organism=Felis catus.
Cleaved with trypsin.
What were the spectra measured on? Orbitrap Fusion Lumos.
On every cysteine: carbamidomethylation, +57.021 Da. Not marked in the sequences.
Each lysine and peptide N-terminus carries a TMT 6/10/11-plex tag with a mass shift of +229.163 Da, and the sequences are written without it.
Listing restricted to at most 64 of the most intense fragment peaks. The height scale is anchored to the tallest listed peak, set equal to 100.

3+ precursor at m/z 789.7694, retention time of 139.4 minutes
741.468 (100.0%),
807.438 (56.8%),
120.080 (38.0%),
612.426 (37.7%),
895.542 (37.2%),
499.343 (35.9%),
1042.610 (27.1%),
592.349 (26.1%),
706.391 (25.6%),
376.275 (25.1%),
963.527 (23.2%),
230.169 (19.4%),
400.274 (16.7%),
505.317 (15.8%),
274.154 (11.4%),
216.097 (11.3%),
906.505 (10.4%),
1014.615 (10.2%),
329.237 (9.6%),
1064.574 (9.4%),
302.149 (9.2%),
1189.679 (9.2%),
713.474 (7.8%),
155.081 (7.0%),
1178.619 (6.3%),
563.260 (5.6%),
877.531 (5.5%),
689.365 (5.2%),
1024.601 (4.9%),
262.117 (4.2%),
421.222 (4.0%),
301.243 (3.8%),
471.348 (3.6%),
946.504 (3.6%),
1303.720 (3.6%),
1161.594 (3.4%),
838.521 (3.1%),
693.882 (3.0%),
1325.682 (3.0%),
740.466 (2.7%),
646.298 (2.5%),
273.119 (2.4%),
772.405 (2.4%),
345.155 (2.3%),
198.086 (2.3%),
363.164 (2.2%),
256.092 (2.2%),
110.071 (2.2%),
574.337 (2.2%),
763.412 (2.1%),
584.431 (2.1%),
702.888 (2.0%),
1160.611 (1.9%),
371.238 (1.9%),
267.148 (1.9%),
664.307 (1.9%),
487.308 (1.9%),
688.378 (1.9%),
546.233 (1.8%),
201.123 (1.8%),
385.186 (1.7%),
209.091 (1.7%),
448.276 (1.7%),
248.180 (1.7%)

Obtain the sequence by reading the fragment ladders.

The neutral mass is 2366.286 Da for the 3+ precursor at m/z 789.7694.

y series | from C-terminus | start H2O + H+ (19.018):
y1 376.275: +357.257 = K(+229.16)
y2 505.317: +129.042 = E
y3 592.349: +87.032 = S
y4 706.391: +114.042 = N
y5 807.438: +101.047 = T
y6 906.505: +99.067 = V
y7 963.527: +57.022 = G
y8 1064.574: +101.047 = T
y9 1178.619: +114.045 = N
y10 1325.682: +147.063 = F
Subtract the last y ion from the whole peptide (MH+): 1041.61 = an unassigned stretch

Starting from a proton (1.007), the b series reads from the N-terminus:
b1 329.237: +328.230 = V with the terminal +229.16
b2 400.274: +71.037 = A
b3 499.343: +99.069 = V
b4 612.426: +113.083 = L/I
b5 741.468: +129.042 = E
b6 838.521: +97.053 = P
b7 895.542: +57.021 = G
b8 1042.610: +147.068 = F
b9 1189.679: +147.069 = F
b10 1303.720: +114.041 = N

The peptide comes out as VAVIEPGFFNTGVTNSEK, calculated mass 2366.289 Da. These steps cannot tell L from I.

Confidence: firm
Peak labels: [(741.468, "b5"), (807.438, "y5"), (120.080, "F immonium"), (612.426, "b4"), (895.542, "b7"), (499.343, "b3"), (1042.610, "b8"), (592.349, "y3"), (706.391, "y4"), (376.275, "y1"), (963.527, "y7"), (230.169, "intact tag"), (400.274, "b2"), (505.317, "y2"), (216.097, "int NT"), (906.505, "y6"), (1014.615, "a8"), (329.237, "b1"), (1064.574, "y8"), (302.149, "int PGF"), (1189.679, "b9"), (713.474, "a5"), (155.081, "int PG"), (1178.619, "y9"), (563.260, "int PGFFN"), (877.531, "b7-H2O"), (689.365, "y4-NH3"), (1024.601, "b8-H2O"), (262.117, "int FN"), (301.243, "a1"), (471.348, "a3"), (946.504, "y7-NH3"), (1303.720, "b10"), (1161.594, "y9-NH3"), (838.521, "b6"), (1325.682, "y10"), (273.119, "int NTG"), (345.155, "int FNT-H2O"), (198.086, "int NT-H2O"), (363.164, "int FNT"), (574.337, "y3-H2O"), (584.431, "a4"), (1160.611, "y9-H2O"), (664.307, "int PGFFNT"), (487.308, "y2-H2O"), (688.378, "y4-H2O"), (201.123, "int VT")]